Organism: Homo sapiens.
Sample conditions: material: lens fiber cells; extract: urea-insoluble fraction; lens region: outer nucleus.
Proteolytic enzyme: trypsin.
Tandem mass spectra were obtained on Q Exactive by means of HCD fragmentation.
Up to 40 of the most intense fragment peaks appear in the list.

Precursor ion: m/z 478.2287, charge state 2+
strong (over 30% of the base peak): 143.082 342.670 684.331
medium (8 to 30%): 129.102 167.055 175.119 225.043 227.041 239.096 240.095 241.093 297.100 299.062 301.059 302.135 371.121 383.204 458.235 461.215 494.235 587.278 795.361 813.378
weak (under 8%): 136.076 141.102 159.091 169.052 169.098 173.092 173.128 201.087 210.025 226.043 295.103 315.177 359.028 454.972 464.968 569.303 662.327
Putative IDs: {"AAEPERPAD": "99%"}
PTMs: none | Chemical formula: C39H62N12O16 | Mass error: +2.3 ppm | Share of listed intensity explained: 50%
Peak annotations: 302.135 = y3; 458.235 = y4; 587.278 = y5; 684.331 = y6; 342.670 = y6 2+; 813.378 = y7; 143.082 = b2; 795.361 = y7-H2O; 141.102 = internal-PA-CO; 169.098 = internal-PA; 173.092 = internal-AE-CO; 201.087 = internal-AE; 383.204 = internal-PER